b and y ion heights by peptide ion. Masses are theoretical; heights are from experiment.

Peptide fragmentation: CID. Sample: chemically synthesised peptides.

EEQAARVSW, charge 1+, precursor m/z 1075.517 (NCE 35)
MZ: 387.151 | int: 2 | ann: b3;
MZ: 391.198 | int: 1 | ann: y3;
MZ: 458.188 | int: 2 | ann: b4;
MZ: 529.225 | int: 6 | ann: b5;
MZ: 547.299 | int: 4 | ann: y4;
MZ: 618.336 | int: 6 | ann: y5;
MZ: 685.326 | int: 35 | ann: b6;
MZ: 689.373 | int: 9 | ann: y6;
MZ: 784.395 | int: 12 | ann: b7;
MZ: 817.432 | int: 100 | ann: y7;
MZ: 871.427 | int: 41 | ann: b8;
MZ: 946.474 | int: 90 | ann: y8

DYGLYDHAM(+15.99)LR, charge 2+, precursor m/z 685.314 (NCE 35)
MZ: 279.098 | int: 12 | ann: b2;
MZ: 288.203 | int: 3 | ann: y2;
MZ: 322.171 | int: 3 | ann: y5^2;
MZ: 336.119 | int: 40 | ann: b3;
MZ: 379.684 | int: 2 | ann: y6^2;
MZ: 435.238 | int: 7 | ann: y3;
MZ: 449.203 | int: 15 | ann: b4;
MZ: 461.216 | int: 11 | ann: y7^2;
MZ: 468.198 | int: 2 | ann: b8^2;
MZ: 506.276 | int: 15 | ann: y4;
MZ: 517.758 | int: 14 | ann: y8^2;
MZ: 541.716 | int: 1 | ann: b9^2;
MZ: 546.269 | int: 53 | ann: y9^2;
MZ: 598.258 | int: 1 | ann: b10^2;
MZ: 612.266 | int: 8 | ann: b5;
MZ: 627.800 | int: 100 | ann: y10^2;
MZ: 643.334 | int: 33 | ann: y5;
MZ: 727.293 | int: 4 | ann: b6;
MZ: 758.361 | int: 38 | ann: y6;
MZ: 864.352 | int: 10 | ann: b7;
MZ: 921.425 | int: 61 | ann: y7;
MZ: 935.389 | int: 7 | ann: b8;
MZ: 1034.509 | int: 2 | ann: y8;
MZ: 1082.425 | int: 5 | ann: b9;
MZ: 1091.530 | int: 8 | ann: y9;
MZ: 1195.509 | int: 4 | ann: b10

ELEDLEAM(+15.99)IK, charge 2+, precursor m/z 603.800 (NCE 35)
MZ: 243.134 | int: 8 | ann: b2;
MZ: 260.197 | int: 15 | ann: y2;
MZ: 360.702 | int: 1 | ann: y6^2;
MZ: 372.177 | int: 7 | ann: b3;
MZ: 407.232 | int: 30 | ann: y3;
MZ: 418.215 | int: 2 | ann: y7^2;
MZ: 478.269 | int: 100 | ann: y4;
MZ: 482.736 | int: 14 | ann: y8^2;
MZ: 487.203 | int: 10 | ann: b4;
MZ: 539.278 | int: 2 | ann: y9^2;
MZ: 607.312 | int: 14 | ann: y5;
MZ: 720.396 | int: 33 | ann: y6;
MZ: 729.330 | int: 10 | ann: b6;
MZ: 800.367 | int: 6 | ann: b7;
MZ: 835.423 | int: 49 | ann: y7;
MZ: 947.403 | int: 6 | ann: b8;
MZ: 964.466 | int: 32 | ann: y8;
MZ: 1060.487 | int: 10 | ann: b9;
MZ: 1077.550 | int: 1 | ann: y9

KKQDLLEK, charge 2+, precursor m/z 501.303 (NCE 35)
MZ: 147.113 | int: 4 | ann: y1;
MZ: 250.645 | int: 2 | ann: b4^2;
MZ: 257.197 | int: 11 | ann: b2;
MZ: 276.155 | int: 16 | ann: y2;
MZ: 307.187 | int: 1 | ann: b5^2;
MZ: 309.179 | int: 1 | ann: y5^2;
MZ: 363.729 | int: 4 | ann: b6^2;
MZ: 373.208 | int: 12 | ann: y6^2;
MZ: 385.256 | int: 6 | ann: b3;
MZ: 389.239 | int: 17 | ann: y3;
MZ: 428.250 | int: 30 | ann: b7^2;
MZ: 437.256 | int: 79 | ann: y7^2;
MZ: 613.367 | int: 11 | ann: b5;
MZ: 617.350 | int: 22 | ann: y5;
MZ: 726.451 | int: 30 | ann: b6;
MZ: 745.409 | int: 55 | ann: y6;
MZ: 855.493 | int: 45 | ann: b7;
MZ: 873.504 | int: 100 | ann: y7

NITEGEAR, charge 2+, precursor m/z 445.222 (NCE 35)
MZ: 175.119 | int: 1 | ann: y1;
MZ: 228.134 | int: 31 | ann: b2;
MZ: 246.156 | int: 3 | ann: y2;
MZ: 281.135 | int: 1 | ann: y5^2;
MZ: 329.182 | int: 4 | ann: b3;
MZ: 331.659 | int: 1 | ann: y6^2;
MZ: 375.199 | int: 2 | ann: y3;
MZ: 388.201 | int: 2 | ann: y7^2;
MZ: 432.220 | int: 10 | ann: y4;
MZ: 458.225 | int: 2 | ann: b4;
MZ: 515.246 | int: 1 | ann: b5;
MZ: 561.263 | int: 11 | ann: y5;
MZ: 644.289 | int: 2 | ann: b6;
MZ: 662.310 | int: 100 | ann: y6;
MZ: 715.326 | int: 1 | ann: b7;
MZ: 775.394 | int: 1 | ann: y7

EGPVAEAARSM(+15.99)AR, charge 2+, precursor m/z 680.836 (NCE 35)
MZ: 246.156 | int: 2 | ann: y2;
MZ: 284.124 | int: 1 | ann: b3;
MZ: 354.185 | int: 1 | ann: y6^2;
MZ: 383.193 | int: 1 | ann: b4;
MZ: 389.703 | int: 6 | ann: y7^2;
MZ: 393.191 | int: 1 | ann: y3;
MZ: 441.227 | int: 1 | ann: b9^2;
MZ: 454.224 | int: 2 | ann: y8^2;
MZ: 454.230 | int: 2 | ann: b5;
MZ: 480.223 | int: 6 | ann: y4;
MZ: 489.743 | int: 1 | ann: y9^2;
MZ: 539.277 | int: 1 | ann: y10^2;
MZ: 558.261 | int: 1 | ann: b11^2;
MZ: 583.272 | int: 5 | ann: b6;
MZ: 587.803 | int: 6 | ann: y11^2;
MZ: 593.780 | int: 2 | ann: b12^2;
MZ: 616.314 | int: 100 | ann: y12^2;
MZ: 636.325 | int: 4 | ann: y5;
MZ: 654.309 | int: 5 | ann: b7;
MZ: 707.362 | int: 2 | ann: y6;
MZ: 725.346 | int: 1 | ann: b8;
MZ: 778.399 | int: 5 | ann: y7;
MZ: 881.448 | int: 8 | ann: b9;
MZ: 907.441 | int: 1 | ann: y8;
MZ: 968.480 | int: 2 | ann: b10;
MZ: 978.479 | int: 1 | ann: y9;
MZ: 1077.547 | int: 1 | ann: y10;
MZ: 1115.515 | int: 1 | ann: b11;
MZ: 1186.552 | int: 5 | ann: b12;
MZ: 1231.621 | int: 1 | ann: y12

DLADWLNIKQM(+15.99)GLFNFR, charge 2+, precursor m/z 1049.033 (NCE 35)
MZ: 300.155 | int: 1 | ann: b3;
MZ: 322.187 | int: 3 | ann: y2;
MZ: 415.182 | int: 6 | ann: b4;
MZ: 436.230 | int: 10 | ann: y3;
MZ: 535.287 | int: 1 | ann: b9^2;
MZ: 578.800 | int: 2 | ann: y9^2;
MZ: 583.299 | int: 21 | ann: y4;
MZ: 599.317 | int: 2 | ann: b10^2;
MZ: 601.262 | int: 11 | ann: b5;
MZ: 635.342 | int: 1 | ann: y10^2;
MZ: 692.364 | int: 10 | ann: y11^2;
MZ: 696.383 | int: 10 | ann: y5;
MZ: 701.345 | int: 1 | ann: b12^2;
MZ: 714.346 | int: 12 | ann: b6;
MZ: 753.404 | int: 25 | ann: y6;
MZ: 757.887 | int: 1 | ann: b13^2;
MZ: 828.389 | int: 11 | ann: b7;
MZ: 831.421 | int: 1 | ann: b14^2;
MZ: 841.945 | int: 100 | ann: y13^2;
MZ: 888.443 | int: 1 | ann: b15^2;
MZ: 899.459 | int: 16 | ann: y14^2;
MZ: 900.440 | int: 21 | ann: y7;
MZ: 941.473 | int: 31 | ann: b8;
MZ: 961.977 | int: 1 | ann: b16^2;
MZ: 1028.498 | int: 39 | ann: y8;
MZ: 1069.568 | int: 2 | ann: b9;
MZ: 1156.593 | int: 54 | ann: y9;
MZ: 1197.626 | int: 12 | ann: b10;
MZ: 1269.677 | int: 18 | ann: y10;
MZ: 1344.662 | int: 5 | ann: b11;
MZ: 1383.720 | int: 38 | ann: y11;
MZ: 1401.683 | int: 1 | ann: b12;
MZ: 1496.804 | int: 14 | ann: y12;
MZ: 1514.767 | int: 3 | ann: b13;
MZ: 1661.836 | int: 3 | ann: b14;
MZ: 1682.884 | int: 2 | ann: y13;
MZ: 1775.879 | int: 2 | ann: b15;
MZ: 1797.911 | int: 1 | ann: y14;
MZ: 1868.948 | int: 1 | ann: y15;
MZ: 1922.947 | int: 3 | ann: b16

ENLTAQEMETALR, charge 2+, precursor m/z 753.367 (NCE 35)
MZ: 244.093 | int: 3 | ann: b2;
MZ: 288.203 | int: 16 | ann: y2;
MZ: 357.177 | int: 9 | ann: b3;
MZ: 359.240 | int: 14 | ann: y3;
MZ: 425.210 | int: 5 | ann: y7^2;
MZ: 458.225 | int: 25 | ann: b4;
MZ: 460.288 | int: 46 | ann: y4;
MZ: 529.262 | int: 16 | ann: b5;
MZ: 575.282 | int: 63 | ann: y10^2;
MZ: 589.330 | int: 40 | ann: y5;
MZ: 631.824 | int: 33 | ann: y11^2;
MZ: 657.320 | int: 10 | ann: b6;
MZ: 786.363 | int: 13 | ann: b7;
MZ: 849.413 | int: 79 | ann: y7;
MZ: 917.403 | int: 16 | ann: b8;
MZ: 977.472 | int: 100 | ann: y8;
MZ: 1046.446 | int: 14 | ann: b9;
MZ: 1048.509 | int: 61 | ann: y9;
MZ: 1147.494 | int: 14 | ann: b10;
MZ: 1149.557 | int: 50 | ann: y10;
MZ: 1218.531 | int: 4 | ann: b11;
MZ: 1331.615 | int: 6 | ann: b12

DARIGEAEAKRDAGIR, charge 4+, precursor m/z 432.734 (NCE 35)
MZ: 172.090 | int: 1 | ann: b3^2;
MZ: 173.116 | int: 1 | ann: y3^2;
MZ: 175.119 | int: 1 | ann: y1;
MZ: 187.071 | int: 2 | ann: b2;
MZ: 208.634 | int: 1 | ann: y4^2;
MZ: 257.143 | int: 1 | ann: b5^2;
MZ: 266.148 | int: 1 | ann: y5^2;
MZ: 272.500 | int: 1 | ann: y7^3;
MZ: 288.203 | int: 1 | ann: y2;
MZ: 296.179 | int: 36 | ann: y8^3;
MZ: 321.664 | int: 3 | ann: b6^2;
MZ: 339.193 | int: 2 | ann: y9^3;
MZ: 343.172 | int: 6 | ann: b3;
MZ: 344.198 | int: 6 | ann: y6^2;
MZ: 345.224 | int: 3 | ann: y3;
MZ: 357.182 | int: 4 | ann: b7^2;
MZ: 362.872 | int: 100 | ann: y10^3;
MZ: 399.883 | int: 20 | ann: b11^3;
MZ: 405.886 | int: 6 | ann: y11^3;
MZ: 408.246 | int: 13 | ann: y7^2;
MZ: 416.262 | int: 11 | ann: y4;
MZ: 421.704 | int: 1 | ann: b8^2;
MZ: 424.893 | int: 2 | ann: y12^3;
MZ: 438.225 | int: 1 | ann: b12^3;
MZ: 443.764 | int: 45 | ann: y8^2;
MZ: 456.257 | int: 5 | ann: b4;
MZ: 457.222 | int: 2 | ann: b9^2;
MZ: 462.588 | int: 3 | ann: y13^3;
MZ: 508.286 | int: 26 | ann: y9^2;
MZ: 513.278 | int: 6 | ann: b5;
MZ: 514.622 | int: 21 | ann: y14^3;
MZ: 518.606 | int: 1 | ann: b15^3;
MZ: 521.270 | int: 1 | ann: b10^2;
MZ: 531.289 | int: 2 | ann: y5;
MZ: 538.301 | int: 13 | ann: y15^3;
MZ: 543.804 | int: 19 | ann: y10^2;
MZ: 599.320 | int: 3 | ann: b11^2;
MZ: 608.326 | int: 5 | ann: y11^2;
MZ: 636.836 | int: 5 | ann: y12^2;
MZ: 642.321 | int: 31 | ann: b6;
MZ: 656.834 | int: 1 | ann: b12^2;
MZ: 687.390 | int: 1 | ann: y6;
MZ: 693.378 | int: 1 | ann: y13^2;
MZ: 713.358 | int: 6 | ann: b7;
MZ: 720.863 | int: 1 | ann: b14^2;
MZ: 815.485 | int: 1 | ann: y7;
MZ: 842.400 | int: 5 | ann: b8;
MZ: 913.437 | int: 1 | ann: b9